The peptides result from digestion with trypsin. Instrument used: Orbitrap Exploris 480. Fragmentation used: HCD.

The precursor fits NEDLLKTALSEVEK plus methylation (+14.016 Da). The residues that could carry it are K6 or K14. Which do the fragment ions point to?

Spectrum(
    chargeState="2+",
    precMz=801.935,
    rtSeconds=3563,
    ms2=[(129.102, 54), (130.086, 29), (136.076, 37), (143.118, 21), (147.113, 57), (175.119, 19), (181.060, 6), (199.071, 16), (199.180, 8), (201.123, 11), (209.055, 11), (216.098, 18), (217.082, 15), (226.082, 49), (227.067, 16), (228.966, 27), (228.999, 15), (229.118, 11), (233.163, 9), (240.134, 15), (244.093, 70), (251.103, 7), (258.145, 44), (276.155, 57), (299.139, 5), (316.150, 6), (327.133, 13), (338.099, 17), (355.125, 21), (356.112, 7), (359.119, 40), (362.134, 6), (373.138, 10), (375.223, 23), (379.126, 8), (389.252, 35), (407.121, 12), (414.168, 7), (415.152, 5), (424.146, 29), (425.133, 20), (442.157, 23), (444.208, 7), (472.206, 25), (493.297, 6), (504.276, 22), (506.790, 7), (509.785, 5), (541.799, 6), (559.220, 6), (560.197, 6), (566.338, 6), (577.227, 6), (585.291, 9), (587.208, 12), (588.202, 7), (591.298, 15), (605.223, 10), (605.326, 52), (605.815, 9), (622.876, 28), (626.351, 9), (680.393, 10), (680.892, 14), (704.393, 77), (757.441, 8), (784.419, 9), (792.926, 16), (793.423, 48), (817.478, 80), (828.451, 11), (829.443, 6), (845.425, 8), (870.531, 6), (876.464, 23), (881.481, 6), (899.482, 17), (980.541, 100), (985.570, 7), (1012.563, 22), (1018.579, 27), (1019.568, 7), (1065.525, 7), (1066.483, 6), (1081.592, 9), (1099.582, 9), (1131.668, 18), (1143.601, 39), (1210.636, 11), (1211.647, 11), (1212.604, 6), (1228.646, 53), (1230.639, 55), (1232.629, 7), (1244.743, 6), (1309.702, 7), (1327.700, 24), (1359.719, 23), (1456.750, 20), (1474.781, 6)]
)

Localization to K6 is in line with y_1+ at 147.113, y_2+ at 276.155 and y_6+ at 704.393; localization to K14 is not. The modified residue is K6: NEDLLK(+14.02)TALSEVEK.

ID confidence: strong, 90%
Matched peaks:
129.102: y_1-H2O+
130.086: y_1-NH3+
147.113: y_1+
199.071: int SE-H2O
201.123: int LS
216.098: a_2+
217.082: int SE
226.082: b_2-H2O+
227.067: b_2-NH3+
229.118: int DL
244.093: b_2+
258.145: y_2-H2O+
276.155: y_2+
316.150: int SEV
359.119: b_3+
375.223: y_3+
444.208: a_4+
472.206: b_4+
504.276: y_4+
506.790: b_9++
509.785: y_9++
541.799: b_10-NH3++
566.338: y_10++
585.291: b_5+
591.298: y_5+
605.815: b_11-H2O++
622.876: y_11++
680.393: y_12++
680.892: y_12++ isotope
704.393: y_6+
792.926: precursor-H2O++
793.423: precursor-NH3++
828.451: b_7+
876.464: y_8+
881.481: b_8-H2O+
899.482: b_8+
1012.563: b_9+
1018.579: y_9+
1081.592: b_10-H2O+
1099.582: b_10+
1131.668: y_10+
1210.636: b_11-H2O+
1211.647: b_11-H2O+ isotope
1228.646: b_11+
1244.743: y_11+
1309.702: b_12-H2O+
1327.700: b_12+
1456.750: b_13+